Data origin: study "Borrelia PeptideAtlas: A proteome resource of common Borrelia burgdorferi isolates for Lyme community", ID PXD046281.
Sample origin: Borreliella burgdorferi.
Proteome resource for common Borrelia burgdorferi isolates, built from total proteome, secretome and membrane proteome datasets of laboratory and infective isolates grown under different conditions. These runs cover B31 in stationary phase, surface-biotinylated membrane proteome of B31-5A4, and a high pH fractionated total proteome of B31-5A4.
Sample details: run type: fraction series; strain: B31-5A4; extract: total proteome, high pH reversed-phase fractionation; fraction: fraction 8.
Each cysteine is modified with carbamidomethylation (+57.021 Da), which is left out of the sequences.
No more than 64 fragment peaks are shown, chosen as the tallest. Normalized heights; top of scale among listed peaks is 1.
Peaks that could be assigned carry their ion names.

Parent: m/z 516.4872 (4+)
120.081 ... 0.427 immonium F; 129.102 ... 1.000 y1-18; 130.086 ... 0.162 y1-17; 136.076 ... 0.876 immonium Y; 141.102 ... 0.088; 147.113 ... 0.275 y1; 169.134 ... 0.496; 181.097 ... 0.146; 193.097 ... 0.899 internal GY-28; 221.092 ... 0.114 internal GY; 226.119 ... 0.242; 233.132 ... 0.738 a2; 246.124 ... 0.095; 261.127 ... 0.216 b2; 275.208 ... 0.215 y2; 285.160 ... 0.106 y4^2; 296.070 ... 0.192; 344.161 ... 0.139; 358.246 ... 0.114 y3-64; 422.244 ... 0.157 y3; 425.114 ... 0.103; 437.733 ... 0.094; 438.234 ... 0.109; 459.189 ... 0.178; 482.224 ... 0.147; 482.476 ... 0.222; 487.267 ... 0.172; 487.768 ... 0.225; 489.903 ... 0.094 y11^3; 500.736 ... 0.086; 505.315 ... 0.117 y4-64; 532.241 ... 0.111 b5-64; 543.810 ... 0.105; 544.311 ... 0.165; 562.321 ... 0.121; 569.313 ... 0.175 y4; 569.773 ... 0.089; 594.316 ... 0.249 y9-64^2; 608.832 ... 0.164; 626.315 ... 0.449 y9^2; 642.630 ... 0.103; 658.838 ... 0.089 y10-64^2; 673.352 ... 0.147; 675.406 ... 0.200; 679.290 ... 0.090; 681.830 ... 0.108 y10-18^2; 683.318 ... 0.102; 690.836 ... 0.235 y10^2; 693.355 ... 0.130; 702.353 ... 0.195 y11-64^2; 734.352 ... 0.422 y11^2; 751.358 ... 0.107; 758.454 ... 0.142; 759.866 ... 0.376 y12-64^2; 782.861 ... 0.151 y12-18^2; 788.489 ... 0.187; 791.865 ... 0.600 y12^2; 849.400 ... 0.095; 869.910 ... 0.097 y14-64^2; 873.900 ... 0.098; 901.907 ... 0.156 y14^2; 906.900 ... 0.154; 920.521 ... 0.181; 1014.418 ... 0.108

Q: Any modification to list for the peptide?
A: Yes (oxidation on M1 and oxidation on M14).

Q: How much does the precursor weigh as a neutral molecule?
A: 2061.920 Da. Working: subtract the proton mass 1.00728 from the m/z, then multiply by 4.

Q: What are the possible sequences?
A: {"M[Oxidation]LGYDSEFRYSEFM[Oxidation]KK": "99%"}

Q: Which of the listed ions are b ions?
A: b2.